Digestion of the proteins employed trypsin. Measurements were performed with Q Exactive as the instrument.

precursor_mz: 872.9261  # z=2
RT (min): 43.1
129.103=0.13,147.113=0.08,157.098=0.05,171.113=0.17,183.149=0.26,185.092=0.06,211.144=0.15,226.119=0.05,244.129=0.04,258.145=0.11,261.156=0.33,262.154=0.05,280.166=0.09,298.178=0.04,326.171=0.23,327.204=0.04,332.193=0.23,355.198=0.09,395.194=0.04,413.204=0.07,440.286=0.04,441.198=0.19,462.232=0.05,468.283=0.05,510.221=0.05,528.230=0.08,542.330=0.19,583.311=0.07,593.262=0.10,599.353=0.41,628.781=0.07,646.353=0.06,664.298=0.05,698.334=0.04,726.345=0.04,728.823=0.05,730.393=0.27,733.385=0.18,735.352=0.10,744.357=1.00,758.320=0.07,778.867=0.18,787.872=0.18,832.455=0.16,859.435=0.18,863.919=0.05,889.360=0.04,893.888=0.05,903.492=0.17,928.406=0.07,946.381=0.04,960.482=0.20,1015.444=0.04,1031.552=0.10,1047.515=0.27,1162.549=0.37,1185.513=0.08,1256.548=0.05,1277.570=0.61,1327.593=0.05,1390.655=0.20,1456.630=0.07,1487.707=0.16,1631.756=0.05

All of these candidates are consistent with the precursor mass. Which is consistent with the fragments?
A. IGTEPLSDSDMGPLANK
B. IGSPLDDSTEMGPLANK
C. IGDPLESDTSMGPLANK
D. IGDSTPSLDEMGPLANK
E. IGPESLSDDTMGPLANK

Answer B: IGSPLDDSTEMGPLANK. b and y ions matched to peaks: 11 for A, 22 for B, 11 for C, 11 for D and 10 for E.

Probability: 0.99
Interpreted peaks:
129.103: y1-H2O
147.113: y1
157.098: int(SP-CO)
171.113: b2
183.149: int(PL-CO)
185.092: int(SP)
211.144: int(PL)
244.129: y2-NH3
258.145: b3
261.156: y2
280.166: int(SPL-H2O)
298.178: int(SPL)
326.171: int(PLD)
327.204: a4
332.193: y3
355.198: b4
413.204: int(SPLD)
440.286: a5
441.198: int(PLDD)
468.283: b5
528.230: int(PLDDS)
542.330: y5
583.311: b6
599.353: y6
698.334: b7
730.393: y7
735.352: y14-H2O++
744.357: y14++
778.867: y15-H2O++
787.872: y15++
859.435: y8
863.919: precursor-H2O++
960.482: y9
1047.515: y10
1162.549: y11
1185.513: b12-H2O
1277.570: y12
1390.655: y13
1487.707: y14
1631.756: y16
Likely interfering peptide: ERQEQQEQEAAEMQAVSAIAESR [z=3] - y2 262.154, y4 462.232, y6 646.353, y7 733.385, y8 832.455, y9 903.492, b7 928.406, y10 1031.552, b10 1256.548, b11 1327.593, b12 1456.630